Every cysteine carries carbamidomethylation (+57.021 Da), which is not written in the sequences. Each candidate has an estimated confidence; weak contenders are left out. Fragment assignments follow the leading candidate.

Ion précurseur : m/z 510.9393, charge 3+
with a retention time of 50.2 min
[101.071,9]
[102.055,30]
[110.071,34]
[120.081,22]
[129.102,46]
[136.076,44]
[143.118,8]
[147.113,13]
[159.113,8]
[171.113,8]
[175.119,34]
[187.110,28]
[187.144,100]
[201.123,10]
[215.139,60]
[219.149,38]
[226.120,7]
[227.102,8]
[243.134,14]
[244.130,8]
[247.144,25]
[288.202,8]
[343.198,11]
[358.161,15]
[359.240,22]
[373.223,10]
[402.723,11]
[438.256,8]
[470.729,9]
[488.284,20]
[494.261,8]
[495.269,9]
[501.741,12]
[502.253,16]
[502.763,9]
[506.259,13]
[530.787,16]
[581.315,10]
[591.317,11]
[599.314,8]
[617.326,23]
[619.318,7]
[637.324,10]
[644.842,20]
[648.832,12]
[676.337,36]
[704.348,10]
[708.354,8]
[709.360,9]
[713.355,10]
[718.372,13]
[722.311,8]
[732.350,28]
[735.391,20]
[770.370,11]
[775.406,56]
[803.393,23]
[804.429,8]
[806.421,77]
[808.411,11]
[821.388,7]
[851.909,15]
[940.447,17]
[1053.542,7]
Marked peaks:
102.06 imm E
110.07 imm H
175.12 y1
187.11 y3 2+
215.14 a2
243.13 b2
343.20 internal IAGT
358.16 b3
373.22 y3
495.27 y9 2+
530.79 y10 2+
581.32 y5
599.31 b6
619.32 b12-H2O 2+
644.84 y12 2+
709.36 y13 2+
718.37 y6
Possible identities:
- LEDIAGTIHAHPTR, confident
Molecular formula: C66H107N21O21; Error: +0.7 ppm; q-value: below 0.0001; Observed mass: 1529.796 Da

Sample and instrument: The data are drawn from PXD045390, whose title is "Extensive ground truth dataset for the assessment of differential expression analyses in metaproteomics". Enzyme: trypsin. The peptide ions were fragmented by HCD; the mass spectrometer was Orbitrap Exploris 480.